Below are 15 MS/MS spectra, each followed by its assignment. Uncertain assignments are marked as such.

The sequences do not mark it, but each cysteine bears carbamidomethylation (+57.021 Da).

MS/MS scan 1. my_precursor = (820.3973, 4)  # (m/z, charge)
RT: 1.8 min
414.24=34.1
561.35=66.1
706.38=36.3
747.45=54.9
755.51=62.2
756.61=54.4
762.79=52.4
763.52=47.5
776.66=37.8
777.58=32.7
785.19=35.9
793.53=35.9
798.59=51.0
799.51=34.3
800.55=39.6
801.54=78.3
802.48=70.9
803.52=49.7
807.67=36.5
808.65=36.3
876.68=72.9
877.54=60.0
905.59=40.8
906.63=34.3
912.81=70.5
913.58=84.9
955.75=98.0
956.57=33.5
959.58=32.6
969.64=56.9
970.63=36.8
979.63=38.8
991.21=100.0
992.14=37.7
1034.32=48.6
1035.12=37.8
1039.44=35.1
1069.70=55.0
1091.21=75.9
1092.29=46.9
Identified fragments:
- y4, 414.24
- y5 +F, 561.35
- y6 +W, 747.45
- y7 +E, 876.68
- y15++, 798.59
- y18++ +LDN, 969.64
- y19++ +E, 1034.32
- y20++ +A, 1069.70
- b7, 706.38
- b18++, 905.59
Leading candidate: SLAESFAANFTAELDNAGLAHGNVEWFAAPR selected as M+2 [about even, 40%] / SLAESFAANFTAELDNAGIAHGNVEWFAAPR selected as M+2 [about even, 40%]

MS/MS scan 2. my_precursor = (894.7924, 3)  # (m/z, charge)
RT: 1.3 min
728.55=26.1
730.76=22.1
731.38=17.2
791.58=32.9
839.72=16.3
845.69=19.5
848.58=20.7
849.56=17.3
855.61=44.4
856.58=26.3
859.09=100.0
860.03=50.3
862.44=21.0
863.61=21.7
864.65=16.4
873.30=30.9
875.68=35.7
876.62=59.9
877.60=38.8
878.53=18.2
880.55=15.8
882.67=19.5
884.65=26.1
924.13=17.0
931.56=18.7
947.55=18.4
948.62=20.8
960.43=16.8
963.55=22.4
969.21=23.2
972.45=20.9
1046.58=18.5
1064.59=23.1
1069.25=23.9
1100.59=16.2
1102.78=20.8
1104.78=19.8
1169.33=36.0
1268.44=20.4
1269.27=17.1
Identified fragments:
- y8, 848.58
- y9 +D, 963.55
- y10 +T, 1064.59
- y16++, 855.61
- y18++ +QV, 969.21
- y20++ +SI, 1069.25
- y21++ +A, 1104.78
- y22++ +E, 1169.33
- b9, 873.30
- b10 +V, 972.45
- b11 +K, 1100.59
- b22++, 1102.78
- b25++ +SMI, 1268.44
- y10-H2O, 1046.58
- y7 or y15++, 791.58
Leading candidate: STGVEASIQVKPSYGLTDGEIASMIK selected as M+1 [about even, 50%] / STGVEASIQVKPSYGLTDGEIASMLK selected as M+1 [about even, 50%]

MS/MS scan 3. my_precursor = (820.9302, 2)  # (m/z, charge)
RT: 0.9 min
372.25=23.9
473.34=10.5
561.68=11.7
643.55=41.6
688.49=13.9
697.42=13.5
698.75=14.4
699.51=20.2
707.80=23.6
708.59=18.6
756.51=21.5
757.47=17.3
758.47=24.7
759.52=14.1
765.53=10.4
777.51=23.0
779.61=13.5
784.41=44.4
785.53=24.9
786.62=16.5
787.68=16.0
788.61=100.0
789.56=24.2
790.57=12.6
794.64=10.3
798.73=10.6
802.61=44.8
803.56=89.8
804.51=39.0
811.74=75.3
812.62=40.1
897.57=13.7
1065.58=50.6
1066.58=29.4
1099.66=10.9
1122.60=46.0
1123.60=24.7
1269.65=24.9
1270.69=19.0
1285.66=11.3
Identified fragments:
- y4, 372.25
- y5 +T, 473.34
- y7 +SH, 697.42
- y8 +S, 784.41
- y9 +L, 897.57
- y11 +PA, 1065.58
- y12 +G, 1122.60
- y13 +Y, 1285.66
- y13++, 643.55
- y14++ +Q[+0.9840], 707.80
- b12, 1269.65
- precursor-H2O++, 811.74
- y8 isotope, 785.53
- y11 isotope, 1066.58
- y12 isotope, 1123.60
- b12 isotope, 1270.69
Leading candidate: LLQ[+0.9840]YGPALSSHTPAGK [almost certain, 98%]

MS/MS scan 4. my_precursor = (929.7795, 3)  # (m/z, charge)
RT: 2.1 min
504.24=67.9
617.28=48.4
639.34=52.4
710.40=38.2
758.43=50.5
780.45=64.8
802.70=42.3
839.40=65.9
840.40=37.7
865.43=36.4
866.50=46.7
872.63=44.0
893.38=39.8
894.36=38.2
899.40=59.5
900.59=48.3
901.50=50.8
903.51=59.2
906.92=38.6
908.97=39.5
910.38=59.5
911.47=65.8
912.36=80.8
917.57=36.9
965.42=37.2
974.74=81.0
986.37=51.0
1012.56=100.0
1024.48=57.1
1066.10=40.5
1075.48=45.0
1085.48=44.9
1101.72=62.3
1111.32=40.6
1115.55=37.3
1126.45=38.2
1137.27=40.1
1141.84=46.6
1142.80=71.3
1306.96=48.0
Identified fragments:
- y4, 504.24
- y5 +L, 617.28
- y6 +Y, 780.45
- y8 +DE, 1024.48
- y15++, 872.63
- y17++ +FG, 974.74
- b6, 639.34
- b7 +A, 710.40
- b8 +E, 839.40
- b15++, 802.70
- b20++, 1085.48
- b21++ +L, 1141.84
- b8 isotope, 840.40
Leading candidate: ALLEVIAEFGGM[+15.9949]DLESADEYLSELR selected as M+1 [highly likely, 90%]

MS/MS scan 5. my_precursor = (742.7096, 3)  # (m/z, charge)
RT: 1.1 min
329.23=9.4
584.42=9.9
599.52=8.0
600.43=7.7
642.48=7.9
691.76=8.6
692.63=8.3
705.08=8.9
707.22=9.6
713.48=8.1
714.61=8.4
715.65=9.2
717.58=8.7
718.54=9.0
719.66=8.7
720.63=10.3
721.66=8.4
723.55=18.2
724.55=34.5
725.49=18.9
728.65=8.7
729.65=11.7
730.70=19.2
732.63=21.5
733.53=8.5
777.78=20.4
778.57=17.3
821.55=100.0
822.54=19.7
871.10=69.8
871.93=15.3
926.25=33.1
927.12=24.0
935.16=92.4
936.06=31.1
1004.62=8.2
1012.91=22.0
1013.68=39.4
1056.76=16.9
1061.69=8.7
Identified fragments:
- y6, 717.58
- y9 +SAE, 1004.62
- y13++, 691.76
- y15++ +GN[+0.9840], 777.78
- y16++ +S, 821.55
- y17++ +V, 871.10
- y18++ +E, 935.16
- y20++ +GV, 1013.68
- a4, 329.23
Leading candidate: LSGVEVSGN[+0.9840]LAGHSAEIENLTK [more likely than not, 70%] / LSGVEVSGNLAGHSAEIEN[+0.9840]LTK [less likely, 20%]

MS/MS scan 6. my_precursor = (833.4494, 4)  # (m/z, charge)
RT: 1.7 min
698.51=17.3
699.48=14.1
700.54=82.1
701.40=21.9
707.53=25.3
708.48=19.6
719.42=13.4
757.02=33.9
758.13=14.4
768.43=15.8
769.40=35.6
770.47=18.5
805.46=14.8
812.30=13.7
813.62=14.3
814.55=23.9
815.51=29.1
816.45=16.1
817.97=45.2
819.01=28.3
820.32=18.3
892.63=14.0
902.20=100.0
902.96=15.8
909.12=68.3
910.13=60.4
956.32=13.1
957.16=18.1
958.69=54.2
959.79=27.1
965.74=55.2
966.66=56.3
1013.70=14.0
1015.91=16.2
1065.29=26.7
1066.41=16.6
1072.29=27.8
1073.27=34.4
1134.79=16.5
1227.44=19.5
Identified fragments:
- y8, 902.20
- y14++, 769.40
- y19++, 1015.91
- y23++, 1227.44
- b9, 820.32
- b16++, 757.02
- b17++ +P, 805.46
- b11-H2O, 956.32
- y18++ or y28+++, 966.66
- b12 or y20++, 1073.27
Leading candidate: M[+15.9949]GSAALTATGPVLNVLPLAVNLHATEDLP[+15.9949]TLAK [less likely, 25%] / M[+15.9949]GSAALTATGPVLNVLPLAVNLH[+15.9949]ATEDLPTLAK [less likely, 10%]

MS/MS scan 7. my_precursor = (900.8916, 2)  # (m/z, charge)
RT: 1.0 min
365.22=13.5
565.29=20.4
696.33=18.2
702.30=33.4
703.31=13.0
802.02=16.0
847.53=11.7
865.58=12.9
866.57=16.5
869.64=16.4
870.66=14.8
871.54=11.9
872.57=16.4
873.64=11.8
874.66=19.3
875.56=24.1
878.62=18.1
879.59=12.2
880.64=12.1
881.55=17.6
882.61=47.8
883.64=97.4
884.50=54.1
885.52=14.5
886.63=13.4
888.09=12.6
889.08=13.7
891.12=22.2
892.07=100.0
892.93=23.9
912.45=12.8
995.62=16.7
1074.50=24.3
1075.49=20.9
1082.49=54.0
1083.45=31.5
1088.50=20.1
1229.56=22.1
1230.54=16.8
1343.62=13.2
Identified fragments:
- y3 +AFK, 365.22
- y5 +AE, 565.29
- y6 +M, 696.33
- y8 +NA, 881.55
- y10 +SN, 1082.49
- y11 +F, 1229.56
- y12 +N, 1343.62
- b6-NH3, 702.30
- b10-NH3, 1088.50
- precursor-H2O++, 892.07
- b6-NH3 isotope, 703.31
- y10 isotope, 1083.45
- y11 isotope, 1230.54
Leading candidate: QE[+14.0157]DANFSNNAMAEAFK [more likely than not, 70%] / QED[+14.0157]ANFSNNAMAEAFK [less likely, 15%]

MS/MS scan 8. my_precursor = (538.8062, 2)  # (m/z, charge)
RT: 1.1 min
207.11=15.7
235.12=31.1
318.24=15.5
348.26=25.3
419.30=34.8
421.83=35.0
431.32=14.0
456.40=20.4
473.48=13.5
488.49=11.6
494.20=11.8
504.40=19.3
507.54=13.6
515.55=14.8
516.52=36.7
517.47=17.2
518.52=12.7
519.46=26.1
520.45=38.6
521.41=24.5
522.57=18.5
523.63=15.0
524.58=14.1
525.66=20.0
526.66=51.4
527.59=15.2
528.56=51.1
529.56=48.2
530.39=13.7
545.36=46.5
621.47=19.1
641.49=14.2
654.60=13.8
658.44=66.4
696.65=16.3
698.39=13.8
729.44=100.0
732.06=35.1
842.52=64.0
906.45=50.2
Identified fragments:
- y2 +E[+14.0157]R, 318.24
- y3 +L, 431.32
- y4 +N, 545.36
- y5 +L, 658.44
- y6 +A, 729.44
- y7 +I, 842.52
- y7++, 421.83
- b2 +YA, 235.12
- b3 +I, 348.26
- b4 +A, 419.30
- a2, 207.11
- a5, 504.40
Leading candidate: YAIALNLE[+14.0157]R [highly likely, 90%]

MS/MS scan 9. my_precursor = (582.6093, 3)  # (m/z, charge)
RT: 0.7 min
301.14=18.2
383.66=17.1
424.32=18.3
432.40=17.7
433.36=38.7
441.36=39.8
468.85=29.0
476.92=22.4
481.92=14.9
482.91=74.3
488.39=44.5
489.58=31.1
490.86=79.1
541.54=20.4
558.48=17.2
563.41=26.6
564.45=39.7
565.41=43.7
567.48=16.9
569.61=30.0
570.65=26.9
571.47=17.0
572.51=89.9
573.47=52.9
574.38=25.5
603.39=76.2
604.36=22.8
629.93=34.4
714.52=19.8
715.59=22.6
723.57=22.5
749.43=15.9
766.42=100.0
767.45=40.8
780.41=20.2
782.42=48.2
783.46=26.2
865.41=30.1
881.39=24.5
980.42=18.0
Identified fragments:
- y4, 488.39
- y5 +D, 603.39
- y6 +Y, 766.42
- y6++, 383.66
- y7 +V, 865.41
- y7++, 433.36
- y8++ +A, 468.85
- y13++, 723.57
- y13+++, 482.91
- b2 +YH, 301.14
- b8, 881.39
- b8++, 441.36
- b9 +V, 980.42
- b9++, 490.86
- b10++ +Y, 572.51
- b11++ +D, 629.93
- y6-NH3, 749.43
- y7-H2O++, 424.32
- y13-H2O++, 714.52
- b8-H2O++, 432.40
- b9-H2O++, 481.92
- b10-H2O++, 563.41
- y5 isotope, 604.36
- y6 isotope, 767.45
Leading candidate: YHPH[+15.9949]GDSAVYDTIVR [less likely, 25%] / YHP[+15.9949]HGDSAVYDTIVR [less likely, 25%] / YH[+15.9949]PHGDSAVYDTIVR [less likely, 15%]

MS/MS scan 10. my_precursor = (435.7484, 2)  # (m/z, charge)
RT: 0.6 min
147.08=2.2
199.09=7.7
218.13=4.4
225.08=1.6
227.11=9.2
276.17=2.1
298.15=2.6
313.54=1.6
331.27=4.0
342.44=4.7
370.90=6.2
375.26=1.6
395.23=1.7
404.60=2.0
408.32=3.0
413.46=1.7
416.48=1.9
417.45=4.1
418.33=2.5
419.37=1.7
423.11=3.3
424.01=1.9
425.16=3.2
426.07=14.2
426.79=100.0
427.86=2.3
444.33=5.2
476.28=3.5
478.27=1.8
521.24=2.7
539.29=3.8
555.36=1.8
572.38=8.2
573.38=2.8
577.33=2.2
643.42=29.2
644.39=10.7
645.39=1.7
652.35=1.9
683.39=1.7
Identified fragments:
- y1 +K, 147.08
- y2 +A, 218.13
- y3 +L, 331.27
- y4 +I, 444.33
- y6 +AE, 644.39
- b2 +[+26.0157]-EA, 227.11
- b3 +A, 298.15
- a2, 199.09
- precursor-H2O++, 426.79
- y6 isotope, 645.39
Leading candidate: [+26.0157]-EAAEILAK [highly likely, 90%]

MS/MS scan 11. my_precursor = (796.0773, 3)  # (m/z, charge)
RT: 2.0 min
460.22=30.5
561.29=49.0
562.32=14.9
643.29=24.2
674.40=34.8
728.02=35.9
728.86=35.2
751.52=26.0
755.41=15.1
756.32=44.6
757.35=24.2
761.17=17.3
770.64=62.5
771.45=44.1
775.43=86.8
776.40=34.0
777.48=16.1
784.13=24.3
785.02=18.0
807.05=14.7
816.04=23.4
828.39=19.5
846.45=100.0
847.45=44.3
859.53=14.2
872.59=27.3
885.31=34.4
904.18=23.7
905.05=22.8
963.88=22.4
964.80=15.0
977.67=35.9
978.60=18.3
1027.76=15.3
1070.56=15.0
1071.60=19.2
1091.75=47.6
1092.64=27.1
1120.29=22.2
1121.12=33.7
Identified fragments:
- y4, 460.22
- y5 +T, 561.29
- y6 +L, 674.40
- y7 +T, 775.43
- y8 +A, 846.45
- y14++, 751.52
- y15++ +E, 816.04
- y16++ +L, 872.59
- b6, 643.29
- b7 +L, 756.32
- b8 +E, 885.31
- b14++, 770.64
- b18++, 963.88
- y8-H2O, 828.39
- y5 isotope, 562.32
- b7 isotope, 757.35
- y7 isotope, 776.40
- y8 isotope, 847.45
Leading candidate: AN[+0.9840]EVDLLEEELGNLATLTDVVK [more likely than not, 80%]

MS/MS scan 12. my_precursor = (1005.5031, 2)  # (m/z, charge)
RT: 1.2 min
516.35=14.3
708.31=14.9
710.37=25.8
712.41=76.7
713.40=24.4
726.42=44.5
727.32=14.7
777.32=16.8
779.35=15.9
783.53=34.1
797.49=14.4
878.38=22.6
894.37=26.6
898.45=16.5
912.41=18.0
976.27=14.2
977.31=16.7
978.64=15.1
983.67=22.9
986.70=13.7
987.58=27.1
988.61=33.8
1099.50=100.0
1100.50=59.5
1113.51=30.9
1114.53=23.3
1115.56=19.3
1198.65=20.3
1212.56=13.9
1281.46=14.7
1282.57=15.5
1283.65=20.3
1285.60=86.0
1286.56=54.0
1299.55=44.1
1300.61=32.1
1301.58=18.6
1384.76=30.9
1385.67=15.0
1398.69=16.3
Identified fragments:
- y6, 726.42
- y12, 1282.57
- b11, 983.67
- b14 +NAD, 1283.65
- y6-H2O, 708.31
- y8-H2O or b10-H2O, 894.37
- y8 or b10, 912.41
Leading candidate: ATAIATTPGQANADATFIM[+15.9949]K selected as M+1 [about even, 45%]

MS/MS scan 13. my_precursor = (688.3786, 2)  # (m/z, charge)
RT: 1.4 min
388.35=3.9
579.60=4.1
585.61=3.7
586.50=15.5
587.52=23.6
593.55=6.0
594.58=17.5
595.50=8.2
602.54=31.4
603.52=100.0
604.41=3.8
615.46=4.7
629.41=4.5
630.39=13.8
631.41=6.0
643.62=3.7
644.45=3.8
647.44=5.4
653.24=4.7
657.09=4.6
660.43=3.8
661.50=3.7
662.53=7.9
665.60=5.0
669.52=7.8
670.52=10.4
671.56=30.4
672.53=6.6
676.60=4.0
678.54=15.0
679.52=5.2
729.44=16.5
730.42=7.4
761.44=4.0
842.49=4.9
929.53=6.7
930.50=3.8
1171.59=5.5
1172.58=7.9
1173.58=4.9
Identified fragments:
- y4, 388.35
- y6 +NQ, 630.39
- y7 +V, 729.44
- y9 +SI, 929.53
- y11++ +P[+15.9949]Y, 603.52
- b6, 647.44
- b11, 1172.58
- y11-H2O++, 594.58
- b6-H2O, 629.41
- y6 isotope, 631.41
- y7 isotope, 730.42
- y9 isotope, 930.50
- b11 isotope, 1173.58
Leading candidate: GLP[+15.9949]YSIVNQALGK [more likely than not, 70%]

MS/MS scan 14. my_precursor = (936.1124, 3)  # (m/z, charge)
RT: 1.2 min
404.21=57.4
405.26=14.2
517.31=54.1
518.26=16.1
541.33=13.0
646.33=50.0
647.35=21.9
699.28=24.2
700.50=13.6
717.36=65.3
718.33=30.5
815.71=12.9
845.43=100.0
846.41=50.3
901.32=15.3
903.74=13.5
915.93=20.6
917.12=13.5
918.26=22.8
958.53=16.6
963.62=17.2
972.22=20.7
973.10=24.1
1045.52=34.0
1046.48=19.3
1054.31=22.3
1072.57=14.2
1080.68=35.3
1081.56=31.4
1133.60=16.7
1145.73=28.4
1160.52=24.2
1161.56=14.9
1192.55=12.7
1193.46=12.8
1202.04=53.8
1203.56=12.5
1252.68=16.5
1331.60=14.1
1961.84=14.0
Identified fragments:
- y3 +TQR, 404.21
- y4 +I, 517.31
- y5 +E, 646.33
- y6 +A, 717.36
- y7 +Q, 845.43
- y8 +I, 958.53
- y9 +S, 1045.52
- y10 +D, 1160.52
- y16++, 903.74
- y19++ +NST, 1054.31
- y21++ +SA, 1133.60
- b5, 541.33
- b7 +SA, 699.28
- b13, 1331.60
- b19, 1961.84
- b21++ +QA, 1080.68
- b22++ +E, 1145.73
- b23++ +I, 1202.04
- b24++ +T, 1252.68
- b18-H2O++, 915.93
- y3 isotope, 405.26
- y4 isotope, 518.26
- y5 isotope, 647.35
- y6 isotope, 718.33
- y9 isotope, 1046.48
- y10 isotope, 1161.56
Leading candidate: ELAVQSANSTNSQ[+0.9840]SDLDSIQAEITQR [about even, 40%] / ELAVQSANSTN[+0.9840]SQSDLDSIQAEITQR [less likely, 25%] / ELAVQSAN[+0.9840]STNSQSDLDSIQAEITQR [less likely, 25%]

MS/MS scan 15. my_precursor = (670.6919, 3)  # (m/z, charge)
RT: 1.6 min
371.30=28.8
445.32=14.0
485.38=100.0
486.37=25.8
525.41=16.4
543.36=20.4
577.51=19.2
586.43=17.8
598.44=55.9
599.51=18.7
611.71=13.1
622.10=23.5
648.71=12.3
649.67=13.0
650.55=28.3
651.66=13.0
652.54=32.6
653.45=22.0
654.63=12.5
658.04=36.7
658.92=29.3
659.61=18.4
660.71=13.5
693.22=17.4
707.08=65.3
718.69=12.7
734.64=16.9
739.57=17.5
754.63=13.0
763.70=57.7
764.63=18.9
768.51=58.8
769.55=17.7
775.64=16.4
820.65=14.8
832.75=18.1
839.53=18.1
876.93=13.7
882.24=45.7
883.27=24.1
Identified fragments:
- y3 +PVR, 371.30
- y4 +N, 485.38
- y5 +L, 598.44
- y7 +GL, 768.51
- y8 +A, 839.53
- y14++, 734.64
- y17++ +N[+0.9840]GL, 876.93
- b6, 543.36
- b12++, 586.43
- b13++ +A, 622.10
- b14++ +G, 650.55
- b15++ +L, 707.08
- b16++ +L, 763.70
- b17++ +N, 820.65
- b12-H2O++, 577.51
- b16-H2O++, 754.63
- y4 isotope, 486.37
- y5 isotope, 599.51
- y7 isotope, 769.55
Leading candidate: ASVN[+0.9840]GLPMIDTAAGLLNPVR [more likely than not, 80%]

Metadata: Protease: trypsin. The instrument used was LTQ Orbitrap Velos. Low-resolution MS/MS; allow 0.5 m/z on fragment masses.